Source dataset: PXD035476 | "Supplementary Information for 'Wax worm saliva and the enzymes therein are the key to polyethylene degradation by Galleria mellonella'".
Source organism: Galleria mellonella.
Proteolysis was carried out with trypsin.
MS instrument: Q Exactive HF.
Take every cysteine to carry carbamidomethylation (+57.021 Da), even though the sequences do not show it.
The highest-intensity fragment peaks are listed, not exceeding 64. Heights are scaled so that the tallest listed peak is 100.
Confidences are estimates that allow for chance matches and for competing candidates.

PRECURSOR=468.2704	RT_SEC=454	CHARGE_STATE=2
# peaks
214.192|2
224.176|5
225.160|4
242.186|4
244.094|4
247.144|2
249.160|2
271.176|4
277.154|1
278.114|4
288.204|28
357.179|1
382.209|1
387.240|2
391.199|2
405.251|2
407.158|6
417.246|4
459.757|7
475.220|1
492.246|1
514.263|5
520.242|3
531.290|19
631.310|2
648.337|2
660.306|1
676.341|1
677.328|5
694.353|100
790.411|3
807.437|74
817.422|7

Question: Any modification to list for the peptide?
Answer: Modifications to report: none.

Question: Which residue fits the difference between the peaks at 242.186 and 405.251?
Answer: They sit 163.065 apart, and that matches tyrosine (Y) (residue mass 163.063).

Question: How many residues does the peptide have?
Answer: 7 residues in total.

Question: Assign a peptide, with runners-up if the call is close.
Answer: KLYNEIR
P(correct): 0.99

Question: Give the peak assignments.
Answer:
| m/z | ion |
|---|---|
| 214.192 | a2 |
| 224.176 | b2-H2O |
| 225.160 | b2-NH3 |
| 242.186 | b2 |
| 244.094 | internal NE |
| 249.160 | internal LY-CO |
| 271.176 | y2-NH3 |
| 277.154 | internal LY |
| 278.114 | internal YN |
| 288.204 | y2 |
| 357.179 | internal NEI |
| 387.240 | b3-H2O |
| 391.199 | internal LYN |
| 405.251 | b3 |
| 407.158 | internal YNE |
| 417.246 | y3 |
| 459.757 | precursor-NH3(2+) |
| 514.263 | y4-NH3 |
| 520.242 | internal LYNE |
| 531.290 | y4 |
| 631.310 | b5-NH3 |
| 648.337 | b5 |
| 676.341 | y5-H2O |
| 677.328 | y5-NH3 |
| 694.353 | y5 |
| 790.411 | y6-NH3 |
| 807.437 | y6 |